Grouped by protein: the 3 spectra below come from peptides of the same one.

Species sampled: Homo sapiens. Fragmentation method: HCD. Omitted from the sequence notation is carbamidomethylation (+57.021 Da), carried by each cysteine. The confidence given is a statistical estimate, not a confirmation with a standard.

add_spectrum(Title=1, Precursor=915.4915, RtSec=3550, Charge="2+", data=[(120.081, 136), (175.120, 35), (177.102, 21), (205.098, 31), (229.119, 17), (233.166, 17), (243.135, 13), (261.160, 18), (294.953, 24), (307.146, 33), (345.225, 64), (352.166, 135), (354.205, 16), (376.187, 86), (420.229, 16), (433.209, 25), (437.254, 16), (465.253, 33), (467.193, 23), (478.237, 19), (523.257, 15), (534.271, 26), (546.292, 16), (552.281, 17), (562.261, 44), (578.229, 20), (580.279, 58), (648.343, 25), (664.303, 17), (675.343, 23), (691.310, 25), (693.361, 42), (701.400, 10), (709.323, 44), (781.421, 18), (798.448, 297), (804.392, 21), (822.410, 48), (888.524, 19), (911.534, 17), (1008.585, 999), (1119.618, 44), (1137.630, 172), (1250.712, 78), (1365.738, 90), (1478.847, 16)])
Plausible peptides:
1) GFFLDLEPIPGALDAVR (confidence 99%)
Assignments: 1008.59: y10 | 798.45: y8 | 1137.63: y11 | 120.08: imm. F | 352.17: b3 | 1365.74: y13 | 376.19: int. FLD | 1250.71: y12 | 345.23: y3 | 580.28: b5 | 822.41: b7 | 1119.62: y11-H2O | 562.26: b5-H2O | 693.36: b6 | 175.12: y1 | 465.25: b4 | 205.10: b2 | 177.10: a2 | 804.39: b7-H2O | 781.42: y8-NH3 | 261.16: int. FL | 233.17: int. FL-CO | 911.53: y9 | 229.12: int. LD | 552.28: a5 | 437.25: a4 | 523.26: int. FFLD | 243.14: int. LE | 701.40: y7

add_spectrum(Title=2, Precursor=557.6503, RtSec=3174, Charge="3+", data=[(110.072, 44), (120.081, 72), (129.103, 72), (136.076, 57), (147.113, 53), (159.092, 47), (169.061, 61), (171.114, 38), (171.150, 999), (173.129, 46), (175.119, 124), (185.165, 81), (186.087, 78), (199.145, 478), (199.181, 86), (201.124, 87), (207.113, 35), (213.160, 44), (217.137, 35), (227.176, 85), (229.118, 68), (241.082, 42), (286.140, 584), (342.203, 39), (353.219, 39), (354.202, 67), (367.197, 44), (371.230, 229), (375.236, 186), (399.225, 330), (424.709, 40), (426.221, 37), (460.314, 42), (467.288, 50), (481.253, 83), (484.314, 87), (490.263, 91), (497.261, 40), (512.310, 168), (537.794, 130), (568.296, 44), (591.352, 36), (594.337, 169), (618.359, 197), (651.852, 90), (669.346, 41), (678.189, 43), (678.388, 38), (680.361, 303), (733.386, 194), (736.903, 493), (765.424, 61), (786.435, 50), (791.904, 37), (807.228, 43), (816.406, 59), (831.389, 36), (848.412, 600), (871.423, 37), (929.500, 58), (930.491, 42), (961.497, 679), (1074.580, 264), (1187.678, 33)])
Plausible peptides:
1) VVLGDLLIDDKDTVR (confidence 99%)
Assignments: 171.15: a2 | 961.50: y8 | 848.41: y7 | 286.14: int. LGD | 736.90: y13++ | 199.15: b2 | 399.23: int. LGDL | 680.36: y12++ | 1074.58: y9 | 618.36: y5 | 733.39: y6 | 375.24: y3 | 594.34: y10++ | 537.79: y9++ | 175.12: y1 | 490.26: y4 | 651.85: y11++ | 201.12: int. TV | 199.18: int. LL-CO | 227.18: int. LL | 481.25: y8++ | 185.17: int. VL-CO | 229.12: int. DL | 786.44: y14++ | 173.13: int. TV-CO | 367.20: y6++ | 213.16: int. VL | 424.71: y7++ | 342.20: int. DLL | 171.11: int. LG | 831.39: y7-NH3

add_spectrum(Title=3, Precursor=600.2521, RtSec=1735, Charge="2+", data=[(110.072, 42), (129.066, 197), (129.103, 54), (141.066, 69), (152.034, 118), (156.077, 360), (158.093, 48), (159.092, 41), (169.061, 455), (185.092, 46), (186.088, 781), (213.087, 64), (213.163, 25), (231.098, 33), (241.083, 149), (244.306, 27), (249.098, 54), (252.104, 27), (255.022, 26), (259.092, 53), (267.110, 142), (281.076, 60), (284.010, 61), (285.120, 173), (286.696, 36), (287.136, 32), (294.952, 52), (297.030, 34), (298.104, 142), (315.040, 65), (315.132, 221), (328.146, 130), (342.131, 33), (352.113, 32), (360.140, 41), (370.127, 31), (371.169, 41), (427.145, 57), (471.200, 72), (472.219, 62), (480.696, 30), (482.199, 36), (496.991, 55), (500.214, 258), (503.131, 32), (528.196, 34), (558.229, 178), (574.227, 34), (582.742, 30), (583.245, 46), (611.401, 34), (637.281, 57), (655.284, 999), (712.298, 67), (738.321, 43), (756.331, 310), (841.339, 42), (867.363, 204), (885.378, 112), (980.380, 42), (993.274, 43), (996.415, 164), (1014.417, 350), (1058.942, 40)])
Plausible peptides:
1) GQEETPSWEH (confidence 99%)
Assignments: 655.28: y5 | 186.09: b2 | 169.06: b2-NH3 | 156.08: y1 | 1014.42: y8 | 756.33: y6 | 500.21: int. PSWE | 315.13: b3 | 867.36: y7-H2O | 558.23: y4 | 285.12: y2 | 996.42: y8-H2O | 241.08: int. EE-H2O | 267.11: y2-H2O | 298.10: b3-NH3 | 328.15: y5++ | 885.38: y7 | 471.20: y3 | 213.09: int. ET-H2O | 472.22: int. TPSW | 427.15: b4-NH3 | 259.09: int. EE | 158.09: a2 | 185.09: int. PS | 738.32: y6-H2O | 110.07: imm. H | 360.14: int. EET | 159.09: imm. W | 371.17: int. PSW | 528.20: b5-NH3 | 342.13: int. EET-H2O | 231.10: int. ET | 287.14: a3

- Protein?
  5'(3')-deoxyribonucleotidase, cytosolic type (NT5C, Q8TCD5).

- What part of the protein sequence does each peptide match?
  GFFLDLEPIPGALDAVR (69-85), VVLGDLLIDDKDTVR (136-150), GQEETPSWEH (151-160).

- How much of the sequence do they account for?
  They account for 42 of the protein's 201 residues (21%).